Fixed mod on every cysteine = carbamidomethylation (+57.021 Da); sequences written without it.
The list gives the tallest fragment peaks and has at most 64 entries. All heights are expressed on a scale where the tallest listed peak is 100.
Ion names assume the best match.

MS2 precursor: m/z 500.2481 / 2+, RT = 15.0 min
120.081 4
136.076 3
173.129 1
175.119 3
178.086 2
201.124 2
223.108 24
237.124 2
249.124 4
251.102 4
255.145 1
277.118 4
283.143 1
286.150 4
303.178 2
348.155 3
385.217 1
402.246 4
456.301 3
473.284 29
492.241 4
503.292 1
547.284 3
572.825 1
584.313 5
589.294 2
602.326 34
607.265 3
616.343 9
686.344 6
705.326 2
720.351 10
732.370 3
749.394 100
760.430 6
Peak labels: 175.12 is y1 +R, 303.18 is y2 +Q, 402.25 is y3 +V, 473.28 is y4 +A, 602.33 is y5 +E, 749.39 is y6 +F, 251.10 is b2 +SY, 286.15 is y2-17, 385.22 is y3-17, 584.31 is y5-18, 732.37 is y6-17, 223.11 is a2, 249.12 is internal-FE-28, 277.12 is internal-FE, 348.16 is internal-FEA, 120.08 is Imm-F, 136.08 is Imm-Y
What it could be:
1. SYFEAVQR, probability 0.99
Modified residues: none | Elemental formula: C45H66N12O14 | Monoisotopic mass: 998.4821 Da | Error: -0.5 ppm | Bond coverage: 6 of 7 | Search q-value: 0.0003 | Protein: DnaK family domain containing protein (BN1205_012935, A0A125YRM9) | Residues: 622-629 | Neutral mass: 998.482 Da

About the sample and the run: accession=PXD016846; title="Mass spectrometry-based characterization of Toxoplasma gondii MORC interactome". The study's record names Toxoplasma gondii RH and Toxoplasma gondii PRU. The sample: genotype: HA-Flag-tagged MORC, ku80 knockout; material: parasite cell extract, affinity purified eluate gel band; treatment: anti-FLAG pull-down of MORC. The proteins underwent trypsin digestion.